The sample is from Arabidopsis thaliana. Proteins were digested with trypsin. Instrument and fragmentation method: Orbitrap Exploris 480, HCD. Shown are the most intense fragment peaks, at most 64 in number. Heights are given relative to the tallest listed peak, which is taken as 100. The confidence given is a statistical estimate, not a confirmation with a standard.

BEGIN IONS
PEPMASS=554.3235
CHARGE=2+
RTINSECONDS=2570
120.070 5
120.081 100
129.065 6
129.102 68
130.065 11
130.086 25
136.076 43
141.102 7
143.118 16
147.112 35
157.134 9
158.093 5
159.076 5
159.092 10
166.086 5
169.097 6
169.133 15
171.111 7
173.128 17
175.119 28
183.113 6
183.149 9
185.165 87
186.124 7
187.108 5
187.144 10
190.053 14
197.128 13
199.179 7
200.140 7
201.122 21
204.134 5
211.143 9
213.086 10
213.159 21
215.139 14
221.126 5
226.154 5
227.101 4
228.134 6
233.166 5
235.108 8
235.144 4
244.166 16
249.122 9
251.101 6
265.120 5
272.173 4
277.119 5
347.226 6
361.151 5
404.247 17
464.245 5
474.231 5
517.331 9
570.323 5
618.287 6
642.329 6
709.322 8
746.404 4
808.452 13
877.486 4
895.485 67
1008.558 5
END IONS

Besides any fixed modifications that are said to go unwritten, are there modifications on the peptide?
No, none to report.

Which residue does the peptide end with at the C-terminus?
Lysine (K).

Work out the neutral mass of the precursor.
1106.632 Da, i.e. (m/z − 1.00728) × 2.

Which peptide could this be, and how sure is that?
VISGSFIGSIK (99%)

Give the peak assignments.
| m/z | ion |
|---|---|
| 147.112 | y1 |
| 347.226 | y3 |
| 404.247 | y4 |
| 517.331 | y5 |
| 808.452 | y8 |
| 895.485 | y9 |
| 1008.558 | y10 |
| 213.159 | b2 |
| 129.102 | y1-H2O |
| 130.086 | y1-NH3 |
| 877.486 | y9-H2O |
| 185.165 | a2 |
| 143.118 | internal-IG-CO |
| 171.111 | internal-IG |
| 173.128 | internal-IS-CO |
| 183.113 | internal-IS-H2O |
| 201.122 | internal-IS |
| 235.108 | internal-SF |
| 120.081 | imm. F |

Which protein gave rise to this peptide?
Cinnamyl alcohol dehydrogenase 4 (CAD4, P48523), residues 295 to 305; number of other genes with the same peptide: 1.